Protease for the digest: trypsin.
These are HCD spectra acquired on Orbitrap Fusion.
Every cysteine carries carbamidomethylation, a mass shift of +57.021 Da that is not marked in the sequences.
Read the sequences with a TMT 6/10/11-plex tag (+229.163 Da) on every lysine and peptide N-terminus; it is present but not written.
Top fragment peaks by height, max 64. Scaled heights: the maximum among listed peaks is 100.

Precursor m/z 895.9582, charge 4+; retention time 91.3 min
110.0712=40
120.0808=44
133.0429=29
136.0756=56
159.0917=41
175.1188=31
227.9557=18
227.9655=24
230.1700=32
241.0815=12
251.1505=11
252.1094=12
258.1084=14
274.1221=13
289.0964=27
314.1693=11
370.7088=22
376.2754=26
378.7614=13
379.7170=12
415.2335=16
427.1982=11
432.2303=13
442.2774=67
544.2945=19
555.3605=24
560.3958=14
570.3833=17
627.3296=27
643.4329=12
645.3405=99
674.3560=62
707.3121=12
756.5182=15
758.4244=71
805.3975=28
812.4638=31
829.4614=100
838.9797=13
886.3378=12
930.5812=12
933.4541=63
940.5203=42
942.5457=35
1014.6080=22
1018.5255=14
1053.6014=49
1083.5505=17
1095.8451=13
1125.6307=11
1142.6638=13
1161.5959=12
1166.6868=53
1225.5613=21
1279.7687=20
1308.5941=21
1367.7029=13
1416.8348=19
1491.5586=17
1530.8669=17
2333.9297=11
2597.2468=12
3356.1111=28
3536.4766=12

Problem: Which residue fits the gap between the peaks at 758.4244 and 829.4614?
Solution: They sit 71.0370 apart, and that matches alanine (A) (residue mass 71.0371).

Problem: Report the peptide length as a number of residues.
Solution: Length: 30 residues.

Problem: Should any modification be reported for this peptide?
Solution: No.

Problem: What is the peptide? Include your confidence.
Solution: DAGATLAICQWGFDDEANHLLLQQELPAVR (99%)

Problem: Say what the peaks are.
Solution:
ion	m/z
immonium H	110.0712
immonium F	120.0808
immonium C(cam)	133.0429
immonium W	159.0917
y1+	175.1188
tag ion	230.1700
internal HL	251.1505
internal NH	252.1094
internal QE	258.1084
internal IC	274.1221
internal CQ	289.0964
y4+	442.2774
b4+	544.2945
y5+	555.3605
b5-H2O+	627.3296
b5+	645.3405
b6+	758.4244
y7+	812.4638
b7+	829.4614
y8+	940.5203
b8+	942.5457
y9+	1053.6014
y10+	1166.6868
y11+	1279.7687
y12+	1416.8348
y13+	1530.8669

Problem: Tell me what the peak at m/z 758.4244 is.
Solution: m/z 758.4244, ion b6+, the first 6 residues (DAGATL), charge 1+.